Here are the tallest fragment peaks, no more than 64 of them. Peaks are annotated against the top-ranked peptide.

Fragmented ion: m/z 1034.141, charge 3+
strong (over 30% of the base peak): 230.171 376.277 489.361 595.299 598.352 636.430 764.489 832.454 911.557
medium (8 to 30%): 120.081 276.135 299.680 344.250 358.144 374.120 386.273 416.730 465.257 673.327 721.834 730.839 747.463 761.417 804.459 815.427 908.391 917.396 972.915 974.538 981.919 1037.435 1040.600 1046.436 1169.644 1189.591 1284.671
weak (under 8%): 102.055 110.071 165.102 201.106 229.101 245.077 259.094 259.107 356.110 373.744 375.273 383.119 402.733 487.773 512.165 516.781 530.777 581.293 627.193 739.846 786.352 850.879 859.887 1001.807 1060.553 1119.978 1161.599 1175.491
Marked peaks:
imm E 102.06
imm F 120.08
PM-CO internal 201.11
PM internal 229.10
tag ion 230.17
DE internal 245.08
EE internal 259.09
FQ internal 276.14
b3²⁺ 299.68
DEE-H2O internal 356.11
PME internal 358.14
DEE internal 374.12
y1 376.28
b1 386.27
b5²⁺ 416.73
b6²⁺ 465.26
y2 489.36
b7²⁺ 530.78
b8²⁺ 595.30
b3 598.35
y3 636.43
b10-H3PO4²⁺ 673.33
b11-H3PO4²⁺ 730.84
y4-NH3 747.46
b4 761.42
y4 764.49
a5 804.46
b5-NH3 815.43
b5 832.45
b13-H3PO4²⁺ 859.89
y5 911.56
b14-H3PO4²⁺ 917.40
b15-H3PO4²⁺ 981.92
y6 1040.60
b16-H3PO4²⁺ 1046.44
b7 1060.55
b17-H3PO4²⁺ 1119.98
a8 1161.60
y7 1169.64
b8 1189.59
y8 1284.67
Proposed sequence: [TMT6plex]-RPDYAPMESS[Phospho]DEEDEEFQFIK[TMT6plex]
Match confidence: 0.70
Alternatives: [TMT6plex]-RPDYAPMES[Phospho]SDEEDEEFQFIK[TMT6plex], 0.30
Localization is not certain.
Measured neutral mass: 3099.401 Da

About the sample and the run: Sample species: Rattus norvegicus. Recorded for this sample: strain: INS-1E; material: cell lysate; medium: Krebs-Ringer bicarbonate HEPES buffer; extract: TiO2 phosphopeptide-enriched; multiplexed conditions: high glucose 16.7 mM and low glucose 2.5 mM at 5, 30 and 60 min. The sample was digested using trypsin. Instrument of acquisition: LTQ Orbitrap Elite.